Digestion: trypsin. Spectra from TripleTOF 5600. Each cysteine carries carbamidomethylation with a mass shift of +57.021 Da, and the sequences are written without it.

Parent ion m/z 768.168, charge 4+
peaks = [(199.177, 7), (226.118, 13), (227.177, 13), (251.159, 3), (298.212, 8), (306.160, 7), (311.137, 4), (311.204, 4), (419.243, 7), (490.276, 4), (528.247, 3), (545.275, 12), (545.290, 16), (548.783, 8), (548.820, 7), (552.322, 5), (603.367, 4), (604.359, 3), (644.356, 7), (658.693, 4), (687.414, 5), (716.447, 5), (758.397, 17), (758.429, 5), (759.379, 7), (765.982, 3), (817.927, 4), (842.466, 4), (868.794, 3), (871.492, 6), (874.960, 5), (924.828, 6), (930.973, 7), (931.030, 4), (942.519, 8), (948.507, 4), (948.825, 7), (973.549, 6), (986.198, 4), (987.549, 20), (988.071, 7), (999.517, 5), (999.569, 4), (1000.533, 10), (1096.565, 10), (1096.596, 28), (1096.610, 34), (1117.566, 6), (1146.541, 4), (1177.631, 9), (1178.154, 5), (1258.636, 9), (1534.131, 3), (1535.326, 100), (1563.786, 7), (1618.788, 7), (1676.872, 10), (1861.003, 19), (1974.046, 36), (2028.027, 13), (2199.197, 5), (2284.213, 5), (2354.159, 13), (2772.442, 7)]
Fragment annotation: y4 (545.29); y5 +V (644.36); y6 +N (758.40); y7 +I (871.49); y8 +A (942.52); y10 +PG (1096.60); y18^2 (1000.53); y21^2 +PQE (1177.63); y23^3 +HL (868.79); y25 +PA (2772.44); y25^3 (924.83); y26^3 +A (948.51); y27^3 +L (986.20); b2 +IL (227.18); b3 +A (298.21); b6 +PAH (603.37); b7 +L (716.45); b17 (1861.00); b18 +I (1974.05); b18^2 (987.55); b18^3 (658.69); b21 +PGA (2199.20); b24^3 +INV (842.47); a2 (199.18); int PQ (226.12); int PAH (306.16); int PAHL (419.24)
Top hit: ILAPAHLPQEQSQRPGHIPGAINVPWSR [0.99]
Modified residues: none
Formula: C138H217N43O37
Monoisotopic mass: 3068.6421 Da
Intensity explained: 44%
Bonds covered: 14 of 27
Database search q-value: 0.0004
Neutral mass: 3068.643 Da
Residues the ladder does not order: P4-A5, P8-E10, Q11-H17, P19-G20, P25-R28